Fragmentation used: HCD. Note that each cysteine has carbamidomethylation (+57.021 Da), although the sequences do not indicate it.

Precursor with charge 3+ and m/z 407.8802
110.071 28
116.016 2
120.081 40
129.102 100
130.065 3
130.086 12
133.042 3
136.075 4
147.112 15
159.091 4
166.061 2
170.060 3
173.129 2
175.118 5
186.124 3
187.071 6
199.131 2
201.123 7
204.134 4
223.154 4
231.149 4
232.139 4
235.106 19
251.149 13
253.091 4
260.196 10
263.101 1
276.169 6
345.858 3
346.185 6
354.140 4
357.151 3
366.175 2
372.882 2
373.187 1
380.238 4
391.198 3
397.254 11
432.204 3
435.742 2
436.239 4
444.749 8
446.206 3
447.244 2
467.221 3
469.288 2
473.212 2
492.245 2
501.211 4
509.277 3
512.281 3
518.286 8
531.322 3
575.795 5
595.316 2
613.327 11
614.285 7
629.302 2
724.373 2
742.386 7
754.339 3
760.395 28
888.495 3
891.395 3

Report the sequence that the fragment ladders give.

The precursor is at m/z 407.8802, its charge is 3+, and its neutral mass is 1220.619 Da.

y ladder, starting at 19.018 for water plus a proton, read from the C-terminus:
y1 147.112: +128.094 = K
y2 260.196: +113.084 = L/I
y3 397.254: +137.058 = H
y4 512.281: +115.027 = D
y5 613.327: +101.046 = T
y6 760.395: +147.068 = F
y7 888.495: +128.100 = K
Subtracting the last y ion from MH+: 333.13 = tentatively F + W, or M(+15.99) + W, order unknown

These singly charged ions give only part of the sequence: (333.13 Da)KFTDHLK. I and L are not distinguished.

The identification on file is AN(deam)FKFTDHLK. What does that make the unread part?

Gap 333.13 -> AN(deam)F (333.132)
Calculated mass 1220.619 Da; observed 1220.619 Da.

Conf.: very high
Peaks accounted for:
110.071: imm(H)
120.081: imm(F)
129.102: y_1-H2O+
130.086: y_1-NH3+
147.112: y_1+
187.071: b_2+
199.131: y_3++
223.154: internal HL-CO
235.106: internal N(deam)F-CO
251.149: internal HL
253.091: internal DH
260.196: y_2+
263.101: internal N(deam)F
276.169: internal FK
345.858: y_8+++
354.140: internal TDH
366.175: internal DHL
391.198: internal N(deam)FK
397.254: y_3+
435.742: y_7-H2O++
436.239: y_7-NH3++
444.749: y_7++
467.221: internal TDHL
473.212: b_8-NH3++
492.245: internal KFTD
501.211: internal FTDH
509.277: y_8-H2O++
512.281: y_4+
518.286: y_8++
575.795: y_9++
595.316: y_5-H2O+
613.327: y_5+
742.386: y_6-H2O+
760.395: y_6+
888.495: y_7+